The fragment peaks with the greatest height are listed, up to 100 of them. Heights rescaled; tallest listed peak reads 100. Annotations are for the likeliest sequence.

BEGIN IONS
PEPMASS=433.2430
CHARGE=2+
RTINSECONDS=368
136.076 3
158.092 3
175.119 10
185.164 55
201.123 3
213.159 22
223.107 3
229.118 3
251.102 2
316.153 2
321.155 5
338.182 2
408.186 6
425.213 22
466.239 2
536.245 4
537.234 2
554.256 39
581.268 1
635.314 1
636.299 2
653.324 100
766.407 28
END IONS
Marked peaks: 175.119 = y1 +R; 338.182 = y2 +Y; 425.213 = y3 +S; 554.256 = y4 +E; 653.324 = y5 +V; 766.407 = y6 +L; 213.159 = b2 +VL; 158.092 = y1-NH3; 321.155 = y2-NH3; 408.186 = y3-NH3; 536.245 = y4-H2O; 537.234 = y4-NH3; 635.314 = y5-H2O; 636.299 = y5-NH3; 185.164 = a2; 201.123 = int(VE-CO); 223.107 = int(SY-CO); 229.118 = int(VE); 251.102 = int(SY); 136.076 = immonium Y
Potential peptides:
  VLVESYR: secure, 99%
Molecular formula: C39H64N10O12; Explained intensity: 98%; Order taken from the database: none

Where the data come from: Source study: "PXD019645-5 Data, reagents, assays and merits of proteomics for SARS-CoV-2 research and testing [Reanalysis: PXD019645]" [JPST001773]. The protease here was trypsin. Instrument for these spectra: Orbitrap Fusion Lumos.